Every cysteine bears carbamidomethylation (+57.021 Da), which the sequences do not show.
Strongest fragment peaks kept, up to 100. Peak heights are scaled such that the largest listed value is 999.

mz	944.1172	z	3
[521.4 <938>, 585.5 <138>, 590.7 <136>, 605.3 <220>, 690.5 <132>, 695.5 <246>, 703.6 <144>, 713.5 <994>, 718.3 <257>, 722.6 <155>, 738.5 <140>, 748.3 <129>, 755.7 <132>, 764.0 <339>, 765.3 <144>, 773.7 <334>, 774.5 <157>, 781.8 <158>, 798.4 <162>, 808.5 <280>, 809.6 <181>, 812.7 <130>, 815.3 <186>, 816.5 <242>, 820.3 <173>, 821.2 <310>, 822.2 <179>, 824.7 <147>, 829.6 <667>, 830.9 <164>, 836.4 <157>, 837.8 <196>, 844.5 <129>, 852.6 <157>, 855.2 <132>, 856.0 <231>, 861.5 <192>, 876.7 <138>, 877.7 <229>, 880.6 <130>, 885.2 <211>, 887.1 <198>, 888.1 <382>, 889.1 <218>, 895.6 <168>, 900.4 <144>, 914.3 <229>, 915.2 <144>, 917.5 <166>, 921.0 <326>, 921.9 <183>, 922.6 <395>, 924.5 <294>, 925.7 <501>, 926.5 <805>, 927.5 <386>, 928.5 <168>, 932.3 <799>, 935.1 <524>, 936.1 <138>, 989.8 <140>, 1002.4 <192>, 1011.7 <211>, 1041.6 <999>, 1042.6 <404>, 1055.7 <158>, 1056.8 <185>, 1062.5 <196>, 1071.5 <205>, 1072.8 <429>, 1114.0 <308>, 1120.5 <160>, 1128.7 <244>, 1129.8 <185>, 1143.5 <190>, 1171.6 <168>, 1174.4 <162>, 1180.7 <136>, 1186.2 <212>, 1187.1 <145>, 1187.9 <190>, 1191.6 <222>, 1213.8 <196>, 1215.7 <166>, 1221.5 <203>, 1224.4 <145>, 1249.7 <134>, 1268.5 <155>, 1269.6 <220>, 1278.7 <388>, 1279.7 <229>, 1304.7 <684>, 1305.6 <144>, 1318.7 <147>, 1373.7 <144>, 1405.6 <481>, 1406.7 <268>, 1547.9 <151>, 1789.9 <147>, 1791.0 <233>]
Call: QDDGEFEQLEITPLSSPPELPDVM(ox)K (confidence 0.90)
Modified residues: oxidation on M24
Formula: C123H192N28O46S
Theoretical neutral mass: 2829.3266 Da
Backbone bonds with an ion: 11 of 24
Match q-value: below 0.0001
Measured neutral mass: 2829.330 Da
Ions assigned:
521.4,y9(2+)
605.3,y5
703.6,b12(2+)
713.5,y13(2+)
718.3,y6
764.0,y14(2+)
808.5,b14(2+)
820.3,y15(2+)
821.2,b7
822.2,b7 13C
885.2,y16(2+)
895.6,b16(2+)
935.1,b17-H2O(2+)
1041.6,y9
1042.6,y9 13C
1062.5,b9
1114.0,b20(2+)
1128.7,y10
1129.8,y10 13C
1143.5,y20(2+)
1191.6,b10
1215.7,y11
1304.7,b11
1305.6,b11 13C
1405.6,b12
1406.7,b12 13C
1789.9,b16

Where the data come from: Taxon: Magallana gigas. The proteins underwent trypsin digestion. Low-resolution MS/MS; allow 0.5 m/z on fragment masses.